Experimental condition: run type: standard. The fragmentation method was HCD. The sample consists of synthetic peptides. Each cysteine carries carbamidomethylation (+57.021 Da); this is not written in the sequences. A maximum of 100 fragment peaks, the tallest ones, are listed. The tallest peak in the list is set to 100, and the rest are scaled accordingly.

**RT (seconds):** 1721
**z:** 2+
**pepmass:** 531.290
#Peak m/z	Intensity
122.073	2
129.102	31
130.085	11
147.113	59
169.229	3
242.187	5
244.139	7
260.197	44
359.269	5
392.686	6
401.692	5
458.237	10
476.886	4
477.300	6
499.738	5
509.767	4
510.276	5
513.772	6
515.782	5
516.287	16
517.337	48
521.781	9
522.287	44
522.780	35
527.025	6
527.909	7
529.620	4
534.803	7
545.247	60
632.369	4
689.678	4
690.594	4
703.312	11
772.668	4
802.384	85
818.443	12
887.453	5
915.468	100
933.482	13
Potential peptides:
1) SRWDASVLK [near certain, 99%]
Chemical formula: C47H76N14O14
Theoretical neutral mass: 1060.5665 Da
Explained intensity: 83%
Bond coverage: 6 of 8
Measured neutral mass: 1060.565 Da
Peak annotations: {"129.102": "y1-H2O", "130.085": "y1-NH3", "147.113": "y1", "242.187": "y2-H2O", "244.139": "b2", "260.197": "y2", "359.269": "y3", "392.686": "b7-H2O(2+)", "401.692": "b7(2+)", "458.237": "b8(2+)", "517.337": "y5", "522.287": "parent-H2O(2+)", "522.780": "parent-NH3(2+)", "545.247": "b4", "632.369": "y6", "703.312": "b6", "802.384": "b7", "818.443": "y7", "915.468": "b8"}